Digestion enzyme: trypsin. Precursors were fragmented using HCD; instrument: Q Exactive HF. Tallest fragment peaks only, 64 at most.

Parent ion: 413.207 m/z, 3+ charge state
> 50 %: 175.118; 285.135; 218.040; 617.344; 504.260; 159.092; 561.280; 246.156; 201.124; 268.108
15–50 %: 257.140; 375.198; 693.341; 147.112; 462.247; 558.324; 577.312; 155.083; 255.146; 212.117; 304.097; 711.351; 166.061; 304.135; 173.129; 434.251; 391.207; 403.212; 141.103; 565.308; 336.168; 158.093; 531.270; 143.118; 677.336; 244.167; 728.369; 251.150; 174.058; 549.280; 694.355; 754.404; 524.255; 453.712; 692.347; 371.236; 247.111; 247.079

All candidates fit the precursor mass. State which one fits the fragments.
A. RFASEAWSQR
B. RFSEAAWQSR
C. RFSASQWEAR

Candidate C, RFSASQWEAR. Ion types: b and y; matched: 2 for A, 2 for B and 8 for C.

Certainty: confident
Ions assigned: y1-NH3 = 158.093 | imm(W) = 159.092 | y1 = 175.118 | y2 = 246.156 | y5-H2O^2+ = 336.168 | y3 = 375.198 | b3 = 391.207 | a4 = 434.251 | b4 = 462.247 | b5-H2O = 531.270 | b5 = 549.280 | y4 = 561.280 | b6 = 677.336